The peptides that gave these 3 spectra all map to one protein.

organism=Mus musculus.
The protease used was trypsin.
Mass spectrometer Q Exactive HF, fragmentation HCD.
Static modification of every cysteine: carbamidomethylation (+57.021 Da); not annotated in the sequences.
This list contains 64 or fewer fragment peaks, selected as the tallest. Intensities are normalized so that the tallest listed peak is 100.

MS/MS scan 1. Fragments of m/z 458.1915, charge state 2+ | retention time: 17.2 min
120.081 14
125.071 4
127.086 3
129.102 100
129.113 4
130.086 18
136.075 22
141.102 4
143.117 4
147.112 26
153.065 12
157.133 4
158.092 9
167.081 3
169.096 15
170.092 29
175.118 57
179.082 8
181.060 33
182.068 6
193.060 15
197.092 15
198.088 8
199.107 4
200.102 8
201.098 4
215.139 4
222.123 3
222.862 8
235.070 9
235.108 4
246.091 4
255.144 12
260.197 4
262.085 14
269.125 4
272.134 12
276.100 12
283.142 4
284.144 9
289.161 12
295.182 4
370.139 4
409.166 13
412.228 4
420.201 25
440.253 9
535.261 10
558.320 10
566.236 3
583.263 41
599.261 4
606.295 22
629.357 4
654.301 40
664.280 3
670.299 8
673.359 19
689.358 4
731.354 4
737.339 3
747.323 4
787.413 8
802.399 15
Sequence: NM(ox)AYMNR, probability 99%
Labelled peaks: [(129.113, "imm(R)"), (136.075, "imm(Y)"), (158.092, "y(1)-NH3"), (175.118, "y(1)"), (198.088, "b(2)-CH4SO"), (262.085, "b(2)"), (269.125, "b(3)-CH4SO"), (272.134, "y(2)-NH3"), (289.161, "y(2)"), (420.201, "y(3)"), (566.236, "y(4)-NH3"), (583.263, "y(4)"), (654.301, "y(5)"), (737.339, "y(6)-CH4SO")]

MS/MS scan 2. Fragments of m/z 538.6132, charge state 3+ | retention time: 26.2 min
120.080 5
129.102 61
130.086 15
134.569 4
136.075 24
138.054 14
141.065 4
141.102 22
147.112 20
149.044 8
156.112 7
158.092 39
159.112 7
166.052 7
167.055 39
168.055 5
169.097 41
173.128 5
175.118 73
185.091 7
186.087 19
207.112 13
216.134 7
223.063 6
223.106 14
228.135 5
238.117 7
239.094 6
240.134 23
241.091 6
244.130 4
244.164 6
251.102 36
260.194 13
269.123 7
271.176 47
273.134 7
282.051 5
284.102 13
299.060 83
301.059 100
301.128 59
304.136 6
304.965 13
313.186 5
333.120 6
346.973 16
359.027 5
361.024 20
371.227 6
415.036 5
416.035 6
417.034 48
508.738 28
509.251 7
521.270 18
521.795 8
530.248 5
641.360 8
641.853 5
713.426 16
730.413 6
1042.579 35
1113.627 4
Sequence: NAM(ox)PAAPSKDQVQLK, probability 99%
Labelled peaks: [(129.102, "y(1)-H2O"), (130.086, "y(1)-NH3"), (147.112, "y(1)"), (158.092, "a(2)"), (186.087, "b(2)"), (244.164, "y(4)^2"), (260.194, "y(2)"), (269.123, "b(3)-CH4SO"), (333.120, "b(3)"), (371.227, "y(3)-NH3"), (521.795, "y(9)^2"), (641.360, "y(12)^2"), (730.413, "y(6)"), (1042.579, "y(9)"), (1113.627, "y(10)")]

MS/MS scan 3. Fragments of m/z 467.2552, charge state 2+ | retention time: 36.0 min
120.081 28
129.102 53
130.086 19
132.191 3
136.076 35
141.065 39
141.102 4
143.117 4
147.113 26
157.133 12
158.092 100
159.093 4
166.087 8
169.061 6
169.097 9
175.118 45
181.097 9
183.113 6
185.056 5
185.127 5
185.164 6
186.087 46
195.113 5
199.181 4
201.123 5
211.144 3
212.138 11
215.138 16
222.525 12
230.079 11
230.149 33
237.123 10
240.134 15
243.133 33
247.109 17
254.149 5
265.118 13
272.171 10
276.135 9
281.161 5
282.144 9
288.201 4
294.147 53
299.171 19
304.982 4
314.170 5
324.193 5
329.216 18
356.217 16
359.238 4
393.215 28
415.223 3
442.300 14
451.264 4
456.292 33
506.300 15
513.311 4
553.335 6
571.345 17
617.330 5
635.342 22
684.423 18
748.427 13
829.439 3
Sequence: NALEIVM(ox)K, probability 99%
Labelled peaks: [(129.102, "y(1)-H2O"), (130.086, "y(1)-NH3"), (147.113, "y(1)"), (158.092, "a(2)"), (159.093, "a(2) isotope"), (169.061, "b(2)-NH3"), (186.087, "b(2)"), (230.149, "y(2)-CH4SO"), (276.135, "y(2)-H2O"), (281.161, "b(3)-H2O"), (282.144, "b(3)-NH3"), (294.147, "y(2)"), (299.171, "b(3)"), (314.170, "internal ALE"), (329.216, "y(3)-CH4SO"), (356.217, "internal LEI"), (393.215, "y(3)"), (442.300, "y(4)-CH4SO"), (506.300, "y(4)"), (571.345, "y(5)-CH4SO"), (617.330, "y(5)-H2O"), (635.342, "y(5)"), (684.423, "y(6)-CH4SO"), (748.427, "y(6)")]

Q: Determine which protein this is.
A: Protein strawberry notch homolog 1 (Sbno1, Q689Z5).

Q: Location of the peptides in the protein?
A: NAMPAAPSKDQVQLK (139-153), NMAYMNR (482-488), NALEIVMK (1041-1048).

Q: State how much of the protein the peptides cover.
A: The coverage comes to 30 of 1390 residues, or 2%.